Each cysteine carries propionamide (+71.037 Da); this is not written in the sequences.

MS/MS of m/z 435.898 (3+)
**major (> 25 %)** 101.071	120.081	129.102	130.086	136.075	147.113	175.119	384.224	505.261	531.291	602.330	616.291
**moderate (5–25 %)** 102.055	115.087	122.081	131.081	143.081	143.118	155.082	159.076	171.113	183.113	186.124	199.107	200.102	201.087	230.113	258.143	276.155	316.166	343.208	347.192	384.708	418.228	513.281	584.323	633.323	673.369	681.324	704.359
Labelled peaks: imm Q = 101.071; imm E = 102.055; internal AA-CO = 115.087; imm F = 120.081; y_1-H2O = 129.102; y_1-NH3 = 130.086; internal GT-CO = 131.081; internal AA = 143.081; y_1 = 147.113; internal GT = 159.076; internal TP-CO = 171.113; b_2 = 186.124; internal TP = 199.107; internal AQ = 200.102; internal AE = 201.087; internal SAA = 230.113; y_2-H2O = 258.143; y_2 = 276.155; internal PFA = 316.166; y_3 = 347.192; b_4 = 384.224; y_4 = 418.228; y_5 = 505.261; b_5-H2O = 513.281; b_5 = 531.291; b_6-H2O = 584.323; b_6 = 602.330; y_6-NH3 = 616.291; y_6 = 633.323; b_7 = 673.369; y_7 = 704.359
Interpretation: KGTPFAAQSAAEK
Estimated confidence: 0.98
Formula: C57H92N16O19
Intensity explained: 82%
From protein: Small ribosomal subunit protein uS11c (rps11, G9FI80)
Precursor neutral mass: 1304.672 Da

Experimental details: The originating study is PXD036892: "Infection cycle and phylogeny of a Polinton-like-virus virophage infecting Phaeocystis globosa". Digestion enzyme: trypsin. Fragmentation was done with HCD.